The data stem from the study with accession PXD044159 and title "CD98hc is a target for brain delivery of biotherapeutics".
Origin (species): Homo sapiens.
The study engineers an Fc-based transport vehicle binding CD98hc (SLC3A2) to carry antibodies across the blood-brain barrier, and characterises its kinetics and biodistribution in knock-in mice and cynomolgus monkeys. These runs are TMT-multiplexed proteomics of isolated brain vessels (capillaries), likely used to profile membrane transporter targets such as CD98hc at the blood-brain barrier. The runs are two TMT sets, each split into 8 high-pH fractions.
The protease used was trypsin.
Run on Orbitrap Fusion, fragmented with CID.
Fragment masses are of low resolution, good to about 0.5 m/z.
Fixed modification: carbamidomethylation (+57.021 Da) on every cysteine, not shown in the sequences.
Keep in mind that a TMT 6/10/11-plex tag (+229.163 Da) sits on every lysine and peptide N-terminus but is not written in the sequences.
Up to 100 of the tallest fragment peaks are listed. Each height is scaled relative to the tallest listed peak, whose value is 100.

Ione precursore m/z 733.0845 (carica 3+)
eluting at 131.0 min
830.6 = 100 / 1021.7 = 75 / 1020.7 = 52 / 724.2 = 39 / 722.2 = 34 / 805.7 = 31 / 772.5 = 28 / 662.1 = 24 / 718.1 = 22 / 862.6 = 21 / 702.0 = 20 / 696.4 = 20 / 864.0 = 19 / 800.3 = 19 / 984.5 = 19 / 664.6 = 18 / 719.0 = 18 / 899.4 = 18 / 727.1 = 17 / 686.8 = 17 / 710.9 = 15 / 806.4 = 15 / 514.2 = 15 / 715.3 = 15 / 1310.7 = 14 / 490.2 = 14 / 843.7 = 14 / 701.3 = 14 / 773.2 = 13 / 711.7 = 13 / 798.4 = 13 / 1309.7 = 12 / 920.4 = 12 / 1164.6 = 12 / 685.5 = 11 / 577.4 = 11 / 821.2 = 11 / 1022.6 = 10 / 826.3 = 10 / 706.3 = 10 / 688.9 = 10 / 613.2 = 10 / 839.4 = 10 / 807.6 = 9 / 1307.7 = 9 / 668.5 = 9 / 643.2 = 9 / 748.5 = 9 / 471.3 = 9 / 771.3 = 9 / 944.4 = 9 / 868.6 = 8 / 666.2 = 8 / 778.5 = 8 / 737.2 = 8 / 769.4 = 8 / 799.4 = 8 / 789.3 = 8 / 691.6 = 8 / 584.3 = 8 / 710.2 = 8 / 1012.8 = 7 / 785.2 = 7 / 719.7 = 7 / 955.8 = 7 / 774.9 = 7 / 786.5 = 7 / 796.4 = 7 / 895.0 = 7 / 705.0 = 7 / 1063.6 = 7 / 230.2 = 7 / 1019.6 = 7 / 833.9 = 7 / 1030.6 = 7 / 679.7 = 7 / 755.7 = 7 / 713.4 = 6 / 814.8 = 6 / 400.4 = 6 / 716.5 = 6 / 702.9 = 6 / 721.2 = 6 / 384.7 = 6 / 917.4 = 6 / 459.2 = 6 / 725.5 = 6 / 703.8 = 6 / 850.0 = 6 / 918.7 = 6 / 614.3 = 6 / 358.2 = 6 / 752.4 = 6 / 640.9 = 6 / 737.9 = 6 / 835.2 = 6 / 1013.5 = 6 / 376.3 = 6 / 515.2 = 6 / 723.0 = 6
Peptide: GAILTTMLATRN(deam)FSGGK
How sure: very likely
Modifications: deamidation on N12
Explained intensity: 13%
Protein's organism: Homo sapiens
Precursor neutral mass: 2196.232 Da
Residues whose order the peaks leave open: G1-A2, L4-T5, A9-R11
Peak assignments:
y1 376.3
y3 490.2
y4 577.4
y5 724.2
y6 839.4
y10²⁺ 640.9
y14²⁺ 864.0
y15²⁺ 920.4
b2 358.2
b3 471.3
b5 685.5
b6 786.5
b7 917.4
b8 1030.6
y11²⁺ or y5-H2O 706.3